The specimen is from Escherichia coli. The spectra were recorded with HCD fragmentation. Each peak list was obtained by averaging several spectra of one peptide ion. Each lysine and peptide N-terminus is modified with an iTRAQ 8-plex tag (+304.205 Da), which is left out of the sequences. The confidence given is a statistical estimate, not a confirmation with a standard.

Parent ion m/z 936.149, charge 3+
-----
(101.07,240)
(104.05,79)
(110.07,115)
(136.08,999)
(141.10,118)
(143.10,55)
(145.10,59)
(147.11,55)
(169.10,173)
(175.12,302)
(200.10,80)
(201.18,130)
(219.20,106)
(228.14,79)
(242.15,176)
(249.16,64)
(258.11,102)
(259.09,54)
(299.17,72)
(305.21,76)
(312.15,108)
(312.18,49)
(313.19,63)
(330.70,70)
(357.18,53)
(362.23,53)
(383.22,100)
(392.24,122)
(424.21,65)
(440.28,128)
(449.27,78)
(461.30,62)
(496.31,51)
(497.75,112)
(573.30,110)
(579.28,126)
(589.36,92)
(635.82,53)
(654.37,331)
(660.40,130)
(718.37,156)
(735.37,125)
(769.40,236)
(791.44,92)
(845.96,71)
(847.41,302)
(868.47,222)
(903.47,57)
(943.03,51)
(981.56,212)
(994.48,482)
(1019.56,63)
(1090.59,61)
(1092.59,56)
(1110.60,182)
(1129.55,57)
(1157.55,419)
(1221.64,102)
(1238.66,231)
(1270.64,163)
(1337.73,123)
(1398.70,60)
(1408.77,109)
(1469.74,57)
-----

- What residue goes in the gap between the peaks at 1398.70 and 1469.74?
  The spacing of 71.04 matches alanine (A), whose residue mass is 71.04.

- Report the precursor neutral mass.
  Neutral mass: 2805.425 Da; formula: (m/z − 1.00728) × 3.

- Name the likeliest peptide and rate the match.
  SGPGDEFYLQAVQELVDSALAHR (very strong, 99%)

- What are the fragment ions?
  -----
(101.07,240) imm Q
(104.05,79) ?
(110.07,115) imm H
(136.08,999) imm Y
(141.10,118) ?
(143.10,55) ?
(145.10,59) ?
(147.11,55) ?
(169.10,173) ?
(175.12,302) y1
(200.10,80) internal QA
(201.18,130) ?
(219.20,106) ?
(228.14,79) internal VQ
(242.15,176) internal LQ
(249.16,64) ?
(258.11,102) internal QE
(259.09,54) ?
(299.17,72) internal QAV
(305.21,76) cleaved tag
(312.15,108) ?
(312.18,49) y2
(313.19,63) internal LQA
(330.70,70) ?
(357.18,53) internal VQE
(362.23,53) ?
(383.22,100) y3
(392.24,122) b1
(424.21,65) ?
(440.28,128) ?
(449.27,78) b2
(461.30,62) ?
(496.31,51) ?
(497.75,112) ?
(573.30,110) ?
(579.28,126) ?
(589.36,92) ?
(635.82,53) ?
(654.37,331) y6
(660.40,130) ?
(718.37,156) b5
(735.37,125) ?
(769.40,236) y7
(791.44,92) ?
(845.96,71) ?
(847.41,302) b6
(868.47,222) y8
(903.47,57) ?
(943.03,51) ?
(981.56,212) y9
(994.48,482) b7
(1019.56,63) ?
(1090.59,61) ?
(1092.59,56) y10-H2O
(1110.60,182) y10
(1129.55,57) a8
(1157.55,419) b8
(1221.64,102) y11-NH3
(1238.66,231) y11
(1270.64,163) b9
(1337.73,123) y12
(1398.70,60) b10
(1408.77,109) y13
(1469.74,57) b11
-----